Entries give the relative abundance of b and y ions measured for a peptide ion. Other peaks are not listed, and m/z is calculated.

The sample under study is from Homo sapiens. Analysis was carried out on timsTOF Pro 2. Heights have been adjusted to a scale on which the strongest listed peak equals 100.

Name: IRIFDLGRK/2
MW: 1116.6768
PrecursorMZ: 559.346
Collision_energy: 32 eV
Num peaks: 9
270.192 20 b2
360.235 24 y3
473.319 20 y4
588.346 18 y5
645.372 100 b5
735.415 29 y6
758.456 13 b6
815.477 8 b7
848.499 27 y7

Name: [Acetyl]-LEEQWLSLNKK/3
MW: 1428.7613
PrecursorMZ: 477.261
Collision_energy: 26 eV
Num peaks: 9
275.208 24 y2
389.251 22 y3
444.769 100 y7++
542.246 51 b4
642.335 42 b10++
841.409 25 b6
888.530 20 y7
928.441 29 b7
1155.568 23 b9

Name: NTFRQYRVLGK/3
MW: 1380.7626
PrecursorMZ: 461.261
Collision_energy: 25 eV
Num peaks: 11
368.229 67 y6++
416.287 34 y4
483.749 69 b7++
533.283 67 b8++
583.843 81 y9++
589.825 99 b9++
618.336 100 b10++
634.367 38 y10++
735.451 27 y6
810.389 31 b6
863.510 30 y7

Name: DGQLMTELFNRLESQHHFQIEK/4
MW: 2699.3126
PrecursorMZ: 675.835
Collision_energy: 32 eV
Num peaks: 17
301.114 100 b3
389.239 45 y3
414.198 34 b4
469.746 79 y7++
517.298 47 y4
533.775 65 y8++
545.239 49 b5
577.291 74 y9++
664.366 50 y5
801.425 51 y6
906.961 64 y14++
938.484 33 y7
963.503 61 y15++
1028.024 79 y16++
1066.543 58 y8
1078.548 6 y17++
1144.068 52 y18++

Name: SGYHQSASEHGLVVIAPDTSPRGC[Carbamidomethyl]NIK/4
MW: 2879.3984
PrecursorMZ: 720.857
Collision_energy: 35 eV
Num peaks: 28
445.183 41 b4
516.766 50 y9++
542.726 27 b10++
571.237 100 b11++
573.242 30 b5
622.806 38 y11++
627.779 73 b12++
658.325 37 y12++
660.274 6 b6
677.313 66 b13++
714.867 76 y13++
726.847 48 b14++
731.311 22 b7
764.401 24 y14++
783.389 6 b15++
813.935 31 y15++
818.343 24 b8
818.908 34 b16++
844.446 29 y7
870.477 36 y16++
898.988 26 y17++
924.947 55 b18++
931.478 29 y8
947.385 24 b9
1018.987 16 b20++
1032.526 35 y9
1244.605 16 y11
1315.642 14 y12

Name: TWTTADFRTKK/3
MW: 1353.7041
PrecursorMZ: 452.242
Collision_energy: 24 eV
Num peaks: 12
288.134 30 b2
340.216 53 y5++
397.730 54 y6++
433.248 42 y7++
483.772 37 y8++
534.296 100 y9++
627.336 39 y10++
679.425 14 y5
794.452 31 y6
865.489 19 y7
966.537 38 y8
1067.584 33 y9

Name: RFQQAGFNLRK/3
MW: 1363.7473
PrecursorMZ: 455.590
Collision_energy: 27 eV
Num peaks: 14
304.177 39 b2
339.208 55 y5++
416.298 31 y3
432.235 100 b3
475.236 49 b8++
530.341 63 y4
560.294 37 b4
631.331 59 b5
677.409 51 y5
688.353 63 b6
734.431 89 y6
805.468 44 y7
835.421 45 b7
949.464 55 b8

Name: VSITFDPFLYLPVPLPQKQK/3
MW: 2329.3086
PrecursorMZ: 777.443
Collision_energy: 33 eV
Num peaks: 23
300.192 35 b3
401.239 27 b4
517.821 29 y9++
548.308 19 b5
574.364 46 y10++
628.378 4 y5
663.335 26 b6
741.462 23 y6
834.498 100 y14++
838.515 20 y7
892.011 39 y15++
907.456 18 b8
965.545 75 y16++
1016.069 29 y17++
1020.540 23 b9
1034.636 28 y9
1072.611 44 y18++
1116.127 27 y19++
1147.720 50 y10
1183.603 17 b10
1310.783 24 y11
1492.809 17 b13
1570.936 17 y13

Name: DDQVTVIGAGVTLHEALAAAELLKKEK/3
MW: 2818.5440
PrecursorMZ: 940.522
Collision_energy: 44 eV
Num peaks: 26
359.120 27 b3
404.250 25 y3
458.188 26 b4
550.837 44 y10++
559.236 40 b5
645.429 23 y5
658.304 57 b6
707.419 25 y13++
771.388 56 b7
775.949 25 y14++
828.410 33 b8
883.015 47 y16++
887.556 12 y7
932.549 100 y17++
958.593 33 y8
961.060 29 y18++
996.578 16 y19++
1025.089 91 y20++
1029.630 22 y9
1055.537 53 b11
1081.631 76 y21++
1100.667 5 y10
1131.165 65 y22++
1181.689 92 y23++
1231.223 48 y24++
1295.252 49 y25++

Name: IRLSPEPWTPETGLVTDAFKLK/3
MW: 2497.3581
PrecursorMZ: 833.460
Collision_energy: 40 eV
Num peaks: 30
260.197 66 y2
270.192 47 b2
284.184 37 b5++
348.706 47 b6++
397.232 64 b7++
461.274 55 y8++
470.309 49 b4
535.360 55 y4
540.795 24 b9++
596.850 75 y11++
606.397 49 y5
696.404 64 b6
709.898 28 y13++
721.424 62 y6
760.422 79 y14++
789.420 70 b14++
793.457 53 b7
822.472 23 y7
889.478 23 b16++
901.988 100 y16++
921.540 45 y8
979.536 51 b8
1034.625 57 y9
1080.584 53 b9
1091.646 76 y10
1176.634 32 b21++
1177.636 35 b10
1192.694 32 y11
1418.789 34 y13
1519.837 5 y14

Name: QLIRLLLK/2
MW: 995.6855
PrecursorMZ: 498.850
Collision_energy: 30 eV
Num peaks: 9
260.197 56 y2
486.365 74 y4
511.335 58 b4
624.419 74 b5
642.466 87 y5
737.503 100 b6
755.550 20 y6
850.587 72 b7
868.634 61 y7

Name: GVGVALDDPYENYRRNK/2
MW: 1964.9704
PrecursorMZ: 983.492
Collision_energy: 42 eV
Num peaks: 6
384.224 100 b5
727.362 80 b8
987.478 26 b10
1116.521 76 b11
1239.623 76 y9
1469.677 57 y11